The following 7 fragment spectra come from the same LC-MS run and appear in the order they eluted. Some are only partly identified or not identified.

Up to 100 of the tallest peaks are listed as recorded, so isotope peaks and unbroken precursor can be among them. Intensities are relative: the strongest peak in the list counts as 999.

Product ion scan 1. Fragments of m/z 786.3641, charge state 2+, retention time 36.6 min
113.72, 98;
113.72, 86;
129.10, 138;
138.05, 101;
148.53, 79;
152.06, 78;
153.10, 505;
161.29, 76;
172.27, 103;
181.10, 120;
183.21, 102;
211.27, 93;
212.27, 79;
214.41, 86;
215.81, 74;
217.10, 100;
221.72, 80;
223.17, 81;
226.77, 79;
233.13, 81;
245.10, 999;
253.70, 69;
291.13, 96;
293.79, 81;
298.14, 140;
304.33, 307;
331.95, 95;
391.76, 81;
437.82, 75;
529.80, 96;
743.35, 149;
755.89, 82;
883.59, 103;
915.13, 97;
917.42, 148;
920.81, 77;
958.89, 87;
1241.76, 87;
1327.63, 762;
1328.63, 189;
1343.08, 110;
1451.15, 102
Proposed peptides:
- PM[Oxidation]PAELSSPQC[Carbamidomethyl]NPK (confidence 55%)
- P[Oxidation]MPAELSSPQC[Carbamidomethyl]NPK (confidence 5%)
These differ only in where the modification sits.
Observed mass: 1570.714 Da
Labelled peaks (best match): {"245.10": "b2", "1327.63": "y12", "1328.63": "y12 13C", "743.35": "y6", "917.42": "y8", "298.14": "PAE internal", "129.10": "y1-H2O", "181.10": "b2-CH4SO", "217.10": "a2"}

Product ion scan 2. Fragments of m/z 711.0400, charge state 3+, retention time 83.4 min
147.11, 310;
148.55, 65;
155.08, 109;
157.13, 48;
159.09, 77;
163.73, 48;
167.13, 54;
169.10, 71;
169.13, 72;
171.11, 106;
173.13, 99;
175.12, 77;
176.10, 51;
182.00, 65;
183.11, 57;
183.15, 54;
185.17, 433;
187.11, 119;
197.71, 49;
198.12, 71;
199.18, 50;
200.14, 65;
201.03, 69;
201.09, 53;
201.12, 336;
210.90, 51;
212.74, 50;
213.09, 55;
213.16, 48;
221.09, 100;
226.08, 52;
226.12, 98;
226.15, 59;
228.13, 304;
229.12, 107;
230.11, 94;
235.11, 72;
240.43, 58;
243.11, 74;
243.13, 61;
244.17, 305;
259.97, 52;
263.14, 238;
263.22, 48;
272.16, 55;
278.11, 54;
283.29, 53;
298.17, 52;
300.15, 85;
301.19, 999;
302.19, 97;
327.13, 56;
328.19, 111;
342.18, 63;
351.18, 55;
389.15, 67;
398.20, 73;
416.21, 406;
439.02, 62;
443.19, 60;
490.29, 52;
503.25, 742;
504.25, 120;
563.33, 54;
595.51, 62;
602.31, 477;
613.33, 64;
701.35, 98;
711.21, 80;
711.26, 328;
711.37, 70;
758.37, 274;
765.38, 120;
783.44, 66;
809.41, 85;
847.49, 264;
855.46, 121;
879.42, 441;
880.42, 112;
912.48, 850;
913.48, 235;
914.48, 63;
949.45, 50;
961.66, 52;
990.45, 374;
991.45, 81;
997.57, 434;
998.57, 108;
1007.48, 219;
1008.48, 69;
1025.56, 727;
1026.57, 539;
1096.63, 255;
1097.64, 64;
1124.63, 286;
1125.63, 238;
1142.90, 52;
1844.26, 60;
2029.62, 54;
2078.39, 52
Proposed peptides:
- VLRDELEGLVQNYVSN[Deamidated]GPK (confidence 99%)
Bonds covered: 14 of 18
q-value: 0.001
Observed mass: 2130.098 Da
Labelled peaks: {"301.19": "y3", "912.48": "b8", "503.25": "y5", "1025.56": "b9", "1026.57": "b9 13C", "602.31": "y6", "879.42": "y8", "997.57": "a9", "185.17": "a2", "416.21": "y4", "990.45": "y9-NH3", "147.11": "y1", "244.17": "y2", "228.13": "VQ internal", "1124.63": "b10", "1096.63": "a10", "1125.63": "b10 13C", "263.14": "YV internal", "913.48": "b8 13C", "1007.48": "y9", "855.46": "b7", "504.25": "y5 13C", "765.38": "y7", "187.11": "VS internal", "880.42": "y8 13C", "155.08": "GP internal", "998.57": "a9 13C", "171.11": "GL internal", "302.19": "y3 13C", "300.15": "LEG internal", "991.45": "y9-NH3 13C", "243.11": "QN internal", "398.20": "y4-H2O", "169.10": "VS-H2O internal", "1008.48": "y9 13C", "200.14": "VQ-CO internal", "1097.64": "a10 13C", "613.33": "b5", "914.48": "b8 13C2", "342.18": "VQN internal", "243.13": "EL internal", "226.15": "y2-H2O", "278.11": "NY internal", "213.16": "b2"}

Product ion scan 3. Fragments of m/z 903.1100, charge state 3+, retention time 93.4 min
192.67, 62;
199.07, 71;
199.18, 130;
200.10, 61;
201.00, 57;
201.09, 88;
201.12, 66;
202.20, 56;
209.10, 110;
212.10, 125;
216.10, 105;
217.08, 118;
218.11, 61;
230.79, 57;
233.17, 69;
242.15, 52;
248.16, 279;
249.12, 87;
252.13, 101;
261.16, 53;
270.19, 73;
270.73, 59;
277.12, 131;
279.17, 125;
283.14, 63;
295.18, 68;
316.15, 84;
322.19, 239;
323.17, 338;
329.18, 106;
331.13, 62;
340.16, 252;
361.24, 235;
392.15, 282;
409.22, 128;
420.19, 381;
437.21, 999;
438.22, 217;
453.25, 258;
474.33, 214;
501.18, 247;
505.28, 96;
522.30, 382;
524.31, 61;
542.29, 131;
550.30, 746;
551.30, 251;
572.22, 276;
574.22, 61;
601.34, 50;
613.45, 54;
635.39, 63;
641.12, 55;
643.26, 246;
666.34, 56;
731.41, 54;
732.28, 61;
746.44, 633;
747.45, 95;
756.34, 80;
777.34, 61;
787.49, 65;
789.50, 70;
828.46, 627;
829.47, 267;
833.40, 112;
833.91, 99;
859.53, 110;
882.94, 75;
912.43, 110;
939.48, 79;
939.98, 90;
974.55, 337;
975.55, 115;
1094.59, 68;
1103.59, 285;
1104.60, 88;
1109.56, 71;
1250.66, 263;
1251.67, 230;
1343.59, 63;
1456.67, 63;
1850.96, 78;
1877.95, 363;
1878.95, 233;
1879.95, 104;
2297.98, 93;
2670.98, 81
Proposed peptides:
- AHLLM[Oxidation]NSESQDTIFEDIGSQILTK selected as M+1 (confidence 75%)
- AHLLM[Oxidation]NSESQ[Deamidated]DTIFEDIGSQILTK (confidence 10%)
Deamidation and a 13C precursor both add about 1 Da.
Observed mass: 2706.308 Da (M+1 peak)
Labelled peaks (best match): {"746.44": "y7", "974.55": "y9", "1103.59": "y10", "392.15": "FED internal", "248.16": "y2", "1250.66": "y11", "340.16": "b6-NH3²⁺", "322.19": "b3", "361.24": "y3", "1251.67": "y11 13C", "474.33": "y4", "975.55": "y9 13C", "859.53": "y8", "209.10": "b2", "912.43": "b8", "329.18": "SQI internal", "747.45": "y7 13C", "1104.60": "y10 13C", "1343.59": "b12", "1456.67": "b13", "331.13": "NSE internal"}

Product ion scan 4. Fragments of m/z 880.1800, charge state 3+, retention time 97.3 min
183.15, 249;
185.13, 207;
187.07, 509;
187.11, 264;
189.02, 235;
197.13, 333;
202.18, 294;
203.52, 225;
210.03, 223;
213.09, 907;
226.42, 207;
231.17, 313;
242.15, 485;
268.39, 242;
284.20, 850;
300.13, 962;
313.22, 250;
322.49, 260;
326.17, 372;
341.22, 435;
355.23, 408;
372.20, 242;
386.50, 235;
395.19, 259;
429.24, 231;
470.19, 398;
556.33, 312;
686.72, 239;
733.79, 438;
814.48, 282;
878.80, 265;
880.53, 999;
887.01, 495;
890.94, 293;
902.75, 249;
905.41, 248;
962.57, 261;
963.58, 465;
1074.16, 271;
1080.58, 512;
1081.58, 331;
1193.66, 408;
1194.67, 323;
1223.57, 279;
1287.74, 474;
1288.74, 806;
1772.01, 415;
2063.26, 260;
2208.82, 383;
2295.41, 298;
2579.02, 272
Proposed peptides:
- LGIAVNGQIPGPTLIIHEGQEVLIR selected as M+1 (confidence 85%)
Bonds covered: 6 of 24
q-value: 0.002
Observed mass: 2637.518 Da (M+1 peak)
Labelled peaks: {"300.13": "NGQ internal", "284.20": "b3", "1288.74": "y11-H2O", "1080.58": "y9", "242.15": "GIA internal", "341.22": "GIAV internal", "1772.01": "y16", "355.23": "b4", "1193.66": "y10", "1081.58": "y9 13C", "1194.67": "y10 13C", "814.48": "y7"}

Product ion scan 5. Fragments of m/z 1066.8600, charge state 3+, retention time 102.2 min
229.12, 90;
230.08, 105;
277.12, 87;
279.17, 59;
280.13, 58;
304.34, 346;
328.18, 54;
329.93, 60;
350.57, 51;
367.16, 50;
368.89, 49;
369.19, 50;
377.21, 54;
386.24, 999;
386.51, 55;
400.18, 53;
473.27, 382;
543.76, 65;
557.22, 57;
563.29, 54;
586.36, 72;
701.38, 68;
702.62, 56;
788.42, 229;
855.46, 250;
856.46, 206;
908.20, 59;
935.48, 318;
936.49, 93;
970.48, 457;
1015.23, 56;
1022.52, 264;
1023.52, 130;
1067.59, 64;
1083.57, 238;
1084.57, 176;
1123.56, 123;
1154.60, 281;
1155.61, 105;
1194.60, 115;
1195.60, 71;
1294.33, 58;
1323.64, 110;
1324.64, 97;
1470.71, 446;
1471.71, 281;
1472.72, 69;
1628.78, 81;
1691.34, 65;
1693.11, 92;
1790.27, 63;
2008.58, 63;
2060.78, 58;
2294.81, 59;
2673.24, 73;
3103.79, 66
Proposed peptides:
- VDREQLNDIASSADNVFEATSFSDLSPAAK selected as M+1 (confidence 85%)
Bonds covered: 11 of 29
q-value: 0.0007
Observed mass: 3197.558 Da (M+1 peak)
Labelled peaks: {"386.24": "y4", "1470.71": "y14", "473.27": "y5", "935.48": "y9", "1471.71": "y14 13C", "1022.52": "y10", "788.42": "y8", "1023.52": "y10 13C", "1123.56": "y11", "1194.60": "y12", "1323.64": "y13", "230.08": "ND internal", "1324.64": "y13 13C", "936.49": "y9 13C", "229.12": "DI internal", "277.12": "FE internal", "586.36": "y6", "1195.60": "y12 13C", "1472.72": "y14 13C2", "701.38": "y7", "400.18": "ADNV internal"}

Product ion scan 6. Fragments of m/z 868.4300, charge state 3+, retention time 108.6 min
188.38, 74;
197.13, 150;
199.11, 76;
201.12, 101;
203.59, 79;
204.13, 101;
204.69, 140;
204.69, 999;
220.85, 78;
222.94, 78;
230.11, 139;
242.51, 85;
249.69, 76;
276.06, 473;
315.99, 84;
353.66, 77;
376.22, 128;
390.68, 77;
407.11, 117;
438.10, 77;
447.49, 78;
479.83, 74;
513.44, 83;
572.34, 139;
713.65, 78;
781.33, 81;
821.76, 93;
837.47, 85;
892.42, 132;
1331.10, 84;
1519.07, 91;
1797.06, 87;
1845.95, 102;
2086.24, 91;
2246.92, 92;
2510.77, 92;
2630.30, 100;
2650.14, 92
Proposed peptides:
- C[Carbamidomethyl]DMSLTDLLGELQRDPWPVATGK selected as M+1 (confidence 60%)
Observed mass: 2602.268 Da (M+1 peak)
Labelled peaks: {"276.06": "b2", "230.11": "ATG internal", "572.34": "y6", "376.22": "y4", "407.11": "b3", "204.13": "y2"}

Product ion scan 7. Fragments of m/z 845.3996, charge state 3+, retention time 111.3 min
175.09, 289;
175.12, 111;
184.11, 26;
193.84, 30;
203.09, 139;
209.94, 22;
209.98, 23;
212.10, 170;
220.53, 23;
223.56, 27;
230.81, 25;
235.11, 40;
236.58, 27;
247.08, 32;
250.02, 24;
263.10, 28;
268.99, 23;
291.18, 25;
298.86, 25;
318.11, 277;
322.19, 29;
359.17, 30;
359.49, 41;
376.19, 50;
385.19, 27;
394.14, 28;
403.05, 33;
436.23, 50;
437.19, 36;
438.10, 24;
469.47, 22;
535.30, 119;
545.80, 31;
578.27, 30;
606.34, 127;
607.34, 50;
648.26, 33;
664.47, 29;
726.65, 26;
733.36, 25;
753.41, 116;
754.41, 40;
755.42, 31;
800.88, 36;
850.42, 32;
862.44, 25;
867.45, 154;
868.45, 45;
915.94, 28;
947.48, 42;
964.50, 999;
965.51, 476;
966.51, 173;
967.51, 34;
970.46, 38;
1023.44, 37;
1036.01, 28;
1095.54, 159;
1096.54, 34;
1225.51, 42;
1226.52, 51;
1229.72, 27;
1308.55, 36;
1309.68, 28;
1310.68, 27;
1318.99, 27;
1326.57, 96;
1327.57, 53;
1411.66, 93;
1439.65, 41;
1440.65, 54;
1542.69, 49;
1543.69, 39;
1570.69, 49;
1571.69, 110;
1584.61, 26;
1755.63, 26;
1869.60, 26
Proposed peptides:
- AMDFLQEVGPDTLMPNFAVNFR + a sodium ion in place of a proton (+21.982 Da) (site open) (confidence 90%)
Observed mass: 2533.177 Da
Labelled peaks: {"964.50": "y8", "965.51": "y8 13C", "175.09": "a2", "318.11": "b3", "966.51": "y8 13C2", "212.10": "PN internal", "1095.54": "y9", "867.45": "y7", "203.09": "b2", "606.34": "y5", "535.30": "y4", "753.41": "y6", "175.12": "y1", "1326.57": "b12", "1411.66": "a13", "1440.65": "b13 13C", "1327.57": "b12 13C", "1226.52": "b11 13C", "436.23": "y3", "607.34": "y5 13C", "376.19": "DFL internal", "1542.69": "a14", "1570.69": "b14", "868.45": "y7 13C", "1225.51": "b11", "947.48": "y8-NH3", "1439.65": "b13", "754.41": "y6 13C", "235.11": "DF-CO internal", "1543.69": "a14 13C", "970.46": "y17-NH3²⁺", "1308.55": "b12-H2O", "800.88": "y14²⁺", "1096.54": "y9 13C", "967.51": "y8 13C3", "850.42": "y15²⁺", "247.08": "MD internal", "755.42": "y6 13C2", "578.27": "b5", "359.17": "PNF internal", "322.19": "y2", "1309.68": "y11", "394.14": "MDF internal", "263.10": "DF internal", "1310.68": "y11 13C", "184.11": "PN-CO internal"}

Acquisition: Proteins were digested with trypsin. The mass spectrometer used for acquisition was Q Exactive.